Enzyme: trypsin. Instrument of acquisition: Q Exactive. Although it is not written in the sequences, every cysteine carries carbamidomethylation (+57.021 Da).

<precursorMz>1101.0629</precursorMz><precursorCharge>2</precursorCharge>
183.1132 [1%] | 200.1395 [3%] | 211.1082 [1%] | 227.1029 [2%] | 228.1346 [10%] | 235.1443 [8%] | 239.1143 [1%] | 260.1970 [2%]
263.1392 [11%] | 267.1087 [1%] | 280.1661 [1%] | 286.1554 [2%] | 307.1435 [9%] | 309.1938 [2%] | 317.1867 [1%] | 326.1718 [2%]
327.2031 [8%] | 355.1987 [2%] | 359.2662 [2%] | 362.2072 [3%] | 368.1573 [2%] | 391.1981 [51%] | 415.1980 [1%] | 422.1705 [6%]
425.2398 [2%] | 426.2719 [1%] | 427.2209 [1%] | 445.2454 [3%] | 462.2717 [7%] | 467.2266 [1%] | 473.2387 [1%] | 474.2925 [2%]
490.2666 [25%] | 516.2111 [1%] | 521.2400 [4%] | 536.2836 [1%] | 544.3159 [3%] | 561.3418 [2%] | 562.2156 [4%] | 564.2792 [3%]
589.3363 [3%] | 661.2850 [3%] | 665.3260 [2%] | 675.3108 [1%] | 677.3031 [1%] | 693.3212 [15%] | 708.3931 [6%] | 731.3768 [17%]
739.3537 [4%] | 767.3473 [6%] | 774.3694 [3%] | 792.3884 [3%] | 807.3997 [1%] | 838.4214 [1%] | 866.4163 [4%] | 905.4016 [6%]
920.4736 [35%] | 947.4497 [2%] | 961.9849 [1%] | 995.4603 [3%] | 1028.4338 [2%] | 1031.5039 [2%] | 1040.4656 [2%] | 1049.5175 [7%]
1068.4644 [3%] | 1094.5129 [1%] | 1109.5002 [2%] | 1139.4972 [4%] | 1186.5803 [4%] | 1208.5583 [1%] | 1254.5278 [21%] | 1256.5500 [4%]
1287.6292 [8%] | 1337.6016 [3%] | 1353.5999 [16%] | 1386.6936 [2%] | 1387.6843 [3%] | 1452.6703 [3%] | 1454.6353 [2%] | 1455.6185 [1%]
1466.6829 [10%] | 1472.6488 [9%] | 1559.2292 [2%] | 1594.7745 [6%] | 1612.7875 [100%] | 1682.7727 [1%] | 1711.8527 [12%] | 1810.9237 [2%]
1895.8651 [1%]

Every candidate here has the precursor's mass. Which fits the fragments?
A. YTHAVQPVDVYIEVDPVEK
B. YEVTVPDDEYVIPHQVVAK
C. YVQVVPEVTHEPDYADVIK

The answer is C, YVQVVPEVTHEPDYADVIK.

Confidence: 99%
Assigned peaks:
1612.7875 y_14
391.1981 b_3
920.4736 y_8
490.2666 b_4
693.3212 PEVTHE internal
1711.8527 y_15
263.1392 b_2
228.1346 VQ internal
235.1443 a_2
327.2031 VQV internal
1287.6292 y_11
462.2717 a_4
1049.5175 y_9
1594.7745 y_14-H2O
708.3931 y_6
1186.5803 y_10
562.2156 PDYAD internal
661.2850 PDYADV internal
200.1395 VQ-CO internal
589.3363 b_5
564.2792 PEVTH internal
260.1970 y_2
1031.5039 y_9-H2O
326.1718 VPE internal
227.1029 PE internal
425.2398 VVPE internal
561.3418 a_5
1386.6936 y_12
1810.9237 y_16
368.1573 THE internal
359.2662 y_3
474.2925 y_4
427.2209 PEVT internal
426.2719 VQVV internal
473.2387 b_4-NH3
267.1087 HE internal
467.2266 EVTH internal
239.1143 TH internal